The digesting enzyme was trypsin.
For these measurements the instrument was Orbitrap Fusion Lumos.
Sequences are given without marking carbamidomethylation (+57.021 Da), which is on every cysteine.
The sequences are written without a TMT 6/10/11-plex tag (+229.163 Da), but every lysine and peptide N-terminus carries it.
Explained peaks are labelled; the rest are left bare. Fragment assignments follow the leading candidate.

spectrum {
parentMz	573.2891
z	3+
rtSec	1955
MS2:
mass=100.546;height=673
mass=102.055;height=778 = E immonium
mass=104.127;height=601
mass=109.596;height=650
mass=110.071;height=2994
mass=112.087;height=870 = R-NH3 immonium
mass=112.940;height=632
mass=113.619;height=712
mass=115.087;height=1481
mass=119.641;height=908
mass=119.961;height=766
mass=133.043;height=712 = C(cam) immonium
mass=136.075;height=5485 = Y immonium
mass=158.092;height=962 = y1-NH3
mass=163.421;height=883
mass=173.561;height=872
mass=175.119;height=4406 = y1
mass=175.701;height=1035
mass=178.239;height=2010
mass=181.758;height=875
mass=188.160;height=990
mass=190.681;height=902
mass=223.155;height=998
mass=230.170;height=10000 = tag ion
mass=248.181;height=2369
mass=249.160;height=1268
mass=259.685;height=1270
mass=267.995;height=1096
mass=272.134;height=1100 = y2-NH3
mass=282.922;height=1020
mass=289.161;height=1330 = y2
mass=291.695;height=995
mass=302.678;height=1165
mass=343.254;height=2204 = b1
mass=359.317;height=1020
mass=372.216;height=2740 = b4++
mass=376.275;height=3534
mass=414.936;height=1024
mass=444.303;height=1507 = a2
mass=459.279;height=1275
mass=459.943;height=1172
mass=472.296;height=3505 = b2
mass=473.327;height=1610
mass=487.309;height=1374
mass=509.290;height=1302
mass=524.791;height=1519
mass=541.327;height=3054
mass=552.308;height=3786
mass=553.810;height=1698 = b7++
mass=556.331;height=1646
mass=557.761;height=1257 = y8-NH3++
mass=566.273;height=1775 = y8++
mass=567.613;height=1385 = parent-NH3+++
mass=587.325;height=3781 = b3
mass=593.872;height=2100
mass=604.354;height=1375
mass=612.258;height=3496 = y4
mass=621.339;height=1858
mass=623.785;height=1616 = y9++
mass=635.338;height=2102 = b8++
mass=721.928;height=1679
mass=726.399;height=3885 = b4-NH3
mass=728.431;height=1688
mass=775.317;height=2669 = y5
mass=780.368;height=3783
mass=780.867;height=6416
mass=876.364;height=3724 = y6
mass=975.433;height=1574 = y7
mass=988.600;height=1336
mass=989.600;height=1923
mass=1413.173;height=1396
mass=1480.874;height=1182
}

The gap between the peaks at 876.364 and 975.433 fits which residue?
A gap of 99.069 fits valine (V), residue mass 99.068.

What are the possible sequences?
LEDRVTYYCNR [confident, 99%]

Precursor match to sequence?
The mass error is -0.1 ppm, as the calculated m/z is 573.2892.

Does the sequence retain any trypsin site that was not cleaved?
Count: 1. Location: after R4.

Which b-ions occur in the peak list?
b1, b2, b3, b4, b7 and b8.

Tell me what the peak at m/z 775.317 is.
The ion at m/z 775.317 is y5, corresponding to the last 5 residues (YYCNR), charge 1+.